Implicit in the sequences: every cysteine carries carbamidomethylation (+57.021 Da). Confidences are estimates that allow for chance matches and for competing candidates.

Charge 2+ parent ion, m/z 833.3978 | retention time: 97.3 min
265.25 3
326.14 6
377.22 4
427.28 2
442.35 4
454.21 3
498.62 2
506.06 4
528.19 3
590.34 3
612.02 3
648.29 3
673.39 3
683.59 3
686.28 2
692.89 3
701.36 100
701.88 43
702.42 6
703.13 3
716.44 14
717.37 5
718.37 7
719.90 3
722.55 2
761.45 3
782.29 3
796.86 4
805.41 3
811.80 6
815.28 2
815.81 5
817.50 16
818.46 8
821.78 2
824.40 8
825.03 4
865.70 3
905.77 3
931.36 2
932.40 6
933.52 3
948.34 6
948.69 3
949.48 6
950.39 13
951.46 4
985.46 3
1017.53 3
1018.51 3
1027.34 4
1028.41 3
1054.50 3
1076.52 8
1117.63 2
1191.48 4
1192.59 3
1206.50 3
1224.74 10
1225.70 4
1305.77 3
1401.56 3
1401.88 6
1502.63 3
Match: TYPLDQMTPLEMAR 99%
Mods: none
Molecular formula: C72H116N18O23S2
Explained intensity: 52%
Backbone bonds with an ion: 7 of 13
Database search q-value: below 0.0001
Organism: Prymnesium parvum
Order not fixed by the main ion series: T1-Y2, P3-L4, P9-E11, M12-R14
Assignments:
701.36,y12²⁺ or b6-NH3
817.50,y7
716.44,y6
950.39,b8
824.40,precursor-H2O²⁺
818.46,y7+i
1076.52,y9
718.37,b6
932.40,b8-H2O
948.34,y8
717.37,y6+i
1191.48,y10
377.22,y3
951.46,b8+i
1401.56,y12
1192.59,y10+i
265.25,b2
590.34,b5

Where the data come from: Species of origin: Prymnesium parvum. Sample conditions: strain: 12B1; material: lyophilized cell pellet; extract: tryptic peptides (urea/SDS lysate). Protease used: trypsin. The spectra come from Orbitrap Fusion, and fragmentation was by CID. Fragments were measured at unit resolution, so match them within 0.5 m/z.